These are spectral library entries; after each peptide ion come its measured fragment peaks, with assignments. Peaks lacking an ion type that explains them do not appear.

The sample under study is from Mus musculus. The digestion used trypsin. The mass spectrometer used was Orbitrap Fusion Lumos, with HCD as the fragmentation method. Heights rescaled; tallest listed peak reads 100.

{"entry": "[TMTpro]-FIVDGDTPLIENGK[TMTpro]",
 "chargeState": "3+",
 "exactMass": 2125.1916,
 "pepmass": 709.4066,
 "peak_mz": [120.08, 173.06, 183.15, 211.14, 215.14, 217.08, 243.13, 288.08, 305.21, 324.23, 424.29, 451.32, 452.28, 508.34, 537.37, 537.83, 565.37, 605.36, 622.38, 664.44, 733.42, 734.40, 751.43, 779.46, 836.48, 847.49, 864.51, 951.51, 1024.56, 1034.55, 1052.56, 1074.64, 1234.70, 1262.69],
 "intensity": [21, 8, 49, 46, 8, 11, 10, 10, 22, 12, 7, 46, 34, 65, 6, 11, 64, 15, 70, 67, 17, 27, 83, 50, 11, 9, 30, 71, 10, 56, 100, 7, 8, 22],
 "ann": ["imm. F", "internal DG", "internal PL-CO", "internal PL", "internal IE-CO", "internal DT", "internal IE", "internal DGD", "tag ion", "internal PLI", "a1", "y1", "b1", "y2", "a2", "y7++", "b2", "y3-NH3", "y3", "b3", "y4-H2O", "y4-NH3", "y4", "b4", "b5", "y5-NH3", "y5", "b6", "a7", "b7-H2O", "b7", "y7", "a9", "b9"]}
Confidence in the match: almost certain, 99%

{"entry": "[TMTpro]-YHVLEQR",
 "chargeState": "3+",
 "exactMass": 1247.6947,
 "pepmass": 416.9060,
 "peak_mz": [101.07, 110.07, 112.09, 136.08, 158.09, 175.12, 185.17, 209.14, 213.16, 215.14, 237.13, 240.10, 243.13, 258.11, 285.17, 286.15, 303.18, 305.21, 352.71, 391.22, 414.21, 415.19, 432.22, 440.28, 468.28, 528.28, 545.31, 577.34, 605.34, 644.37, 781.43],
 "intensity": [2, 88, 3, 6, 7, 25, 4, 6, 3, 3, 3, 4, 2, 2, 3, 11, 46, 16, 3, 4, 3, 3, 15, 35, 100, 4, 57, 12, 24, 31, 8],
 "ann": ["imm. Q", "imm. H", "imm. R-NH3", "imm. Y", "y1-NH3", "y1", "internal VL-CO", "internal HV-CO", "internal VL", "internal LE-CO", "internal HV", "internal EQ-H2O", "internal LE", "internal EQ", "y2-H2O", "y2-NH3", "y2", "tag ion", "b3++", "y6++", "y3-H2O", "y3-NH3", "y3", "a1", "b1", "y4-NH3", "y4", "a2", "b2", "y5", "y6"]}
Confidence in the match: almost certain, 99%

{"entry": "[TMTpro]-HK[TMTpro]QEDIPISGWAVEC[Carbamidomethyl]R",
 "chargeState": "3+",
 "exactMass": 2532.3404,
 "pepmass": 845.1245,
 "peak_mz": [158.09, 159.09, 175.12, 183.15, 211.14, 305.22, 318.12, 335.15, 402.18, 414.28, 437.79, 442.27, 447.17, 464.19, 501.82, 563.26, 566.34, 612.31, 623.86, 634.30, 680.40, 728.92, 785.47, 805.44, 820.38, 877.40, 964.43, 986.05, 1046.55, 1047.05, 1077.52, 1091.59, 1157.54, 1174.57, 1246.71, 1287.65, 1402.68, 1531.72, 1659.79],
 "intensity": [4, 4, 13, 8, 4, 12, 7, 33, 5, 10, 9, 17, 4, 7, 8, 4, 9, 5, 100, 10, 25, 5, 5, 6, 6, 12, 31, 4, 6, 8, 9, 15, 5, 87, 9, 40, 9, 6, 6],
 "ann": ["y1-NH3", "imm. W", "y1", "internal IP-CO", "internal IP", "tag ion", "y2-NH3", "y2", "y6-NH3++", "a1", "b2++", "b1", "y3-NH3", "y3", "b3++", "y4", "b4++", "internal PISGWA", "b5++", "y5", "b6++", "b7++", "b8++", "internal K[TMTpro]QED", "y6", "y7", "y8", "b12++", "y15++", "y15++ isotope", "y9", "b14-NH3++", "y10-NH3", "y10", "b5", "y11", "y12", "y13", "y14"]}
Confidence in the match: almost certain, 99%

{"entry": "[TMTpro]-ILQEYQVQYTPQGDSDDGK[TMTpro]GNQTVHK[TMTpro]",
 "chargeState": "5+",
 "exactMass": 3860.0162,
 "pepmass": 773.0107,
 "peak_mz": [101.07, 102.05, 110.07, 136.08, 200.14, 226.12, 228.13, 230.11, 247.11, 258.11, 264.13, 265.12, 292.13, 294.69, 305.21, 375.17, 390.30, 393.18, 398.17, 418.30, 451.32, 526.32, 531.38, 564.66, 588.38, 632.01, 659.44, 687.45, 689.36, 760.49, 764.40, 788.49, 788.98, 798.08, 846.50, 923.56, 947.52, 951.55, 1033.55, 1079.61, 1087.62, 1146.10, 1178.67],
 "intensity": [10, 4, 4, 62, 4, 11, 14, 5, 8, 4, 5, 7, 24, 8, 12, 4, 9, 6, 6, 33, 32, 5, 33, 4, 32, 5, 40, 9, 8, 8, 50, 100, 13, 7, 5, 5, 5, 28, 9, 27, 6, 10, 9],
 "ann": ["imm. Q", "imm. E", "imm. H", "imm. Y", "internal QV-CO", "internal PQ", "internal QV", "internal QT", "internal YT-H2O", "internal QE", "internal YQ-CO", "internal YT", "internal YQ", "y2++", "tag ion", "internal QYT-H2O", "a1", "internal QYT", "internal PQGD", "b1", "y1", "y9+++", "b2", "y10+++", "y2", "y12+++", "b3", "y3", "y14+++", "a4", "y16+++", "b4", "y9++", "y17+++", "y10++", "a5", "y12++", "b5", "y14++", "b6", "y7", "y16++", "b7"]}
Confidence in the match: highly likely, 90%
Lower-ranked matches: [TMTpro]-ILQEYQVQYTPQGDSDDGK[TMTpro]GNTQVHK[TMTpro] [less likely, 10%]